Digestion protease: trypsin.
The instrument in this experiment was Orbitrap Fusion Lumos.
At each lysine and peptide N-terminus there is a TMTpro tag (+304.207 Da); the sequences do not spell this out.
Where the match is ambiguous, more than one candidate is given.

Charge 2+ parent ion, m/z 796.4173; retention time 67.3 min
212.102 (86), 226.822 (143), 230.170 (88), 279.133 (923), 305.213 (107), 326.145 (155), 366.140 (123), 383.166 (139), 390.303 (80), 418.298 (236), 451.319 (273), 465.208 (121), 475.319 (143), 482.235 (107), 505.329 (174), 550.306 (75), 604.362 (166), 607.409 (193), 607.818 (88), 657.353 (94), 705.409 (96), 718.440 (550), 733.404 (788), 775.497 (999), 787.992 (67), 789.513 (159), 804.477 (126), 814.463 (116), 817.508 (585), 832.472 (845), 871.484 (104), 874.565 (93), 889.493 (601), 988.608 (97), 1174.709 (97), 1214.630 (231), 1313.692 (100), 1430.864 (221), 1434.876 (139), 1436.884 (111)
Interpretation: GIEEVGPNNVPY
Match probability: 0.98
Alternatives: none
Theoretical neutral mass: 1590.8214 Da
Precursor error: -0.9 ppm
Observed mass: 1590.820 Da
Identified fragments:
212.102 → PN internal
279.133 → y2
305.213 → intact tag
326.145 → PNN internal
383.166 → GPNN internal
475.319 → b2
604.362 → b3
705.409 → a4
733.404 → b4
804.477 → a5
814.463 → b5-H2O
832.472 → b5
871.484 → b6-H2O
889.493 → b6
1214.630 → b9
1313.692 → b10